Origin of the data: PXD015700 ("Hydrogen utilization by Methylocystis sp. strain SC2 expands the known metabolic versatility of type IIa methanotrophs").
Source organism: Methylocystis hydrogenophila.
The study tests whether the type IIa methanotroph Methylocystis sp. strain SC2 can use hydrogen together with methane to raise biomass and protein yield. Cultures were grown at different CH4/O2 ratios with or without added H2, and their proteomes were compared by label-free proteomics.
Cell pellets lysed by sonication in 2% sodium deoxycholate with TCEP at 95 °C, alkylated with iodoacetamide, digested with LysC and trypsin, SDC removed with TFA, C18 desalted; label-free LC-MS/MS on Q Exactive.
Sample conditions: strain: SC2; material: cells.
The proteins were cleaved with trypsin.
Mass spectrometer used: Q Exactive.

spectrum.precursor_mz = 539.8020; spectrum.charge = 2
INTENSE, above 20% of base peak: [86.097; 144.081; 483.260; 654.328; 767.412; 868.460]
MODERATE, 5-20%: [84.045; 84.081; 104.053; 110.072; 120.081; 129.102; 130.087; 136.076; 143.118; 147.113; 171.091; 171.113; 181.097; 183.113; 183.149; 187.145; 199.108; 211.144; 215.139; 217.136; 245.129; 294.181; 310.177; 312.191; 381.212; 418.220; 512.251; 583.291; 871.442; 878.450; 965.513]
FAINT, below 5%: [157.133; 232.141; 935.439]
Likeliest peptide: IPTLAAMAYK
P(correct): 0.99
Could also be: n/a
Mass error: +0.2 ppm | Backbone bonds with an ion: 9 of 9 | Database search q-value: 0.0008 | Precursor neutral mass: 1077.589 Da | Order not fixed by the main ion series: none
Peak labels:
imm. K-NH3: 84.081
imm. L/I: 86.097
imm. M: 104.053
y(1)-H2O: 129.102
y(1)-NH3: 130.087
imm. Y: 136.076
y(1): 147.113
int. PT-CO: 171.113
int. PT-H2O: 181.097
a(2): 183.149
int. TL-CO: 187.145
int. PT: 199.108
b(2): 211.144
int. TL: 215.139
b(3)-H2O: 294.181
y(2): 310.177
b(3): 312.191
y(3): 381.212
y(9)²⁺: 483.260
y(4): 512.251
y(5): 583.291
y(6): 654.328
y(7): 767.412
y(8): 868.460
y(9): 965.513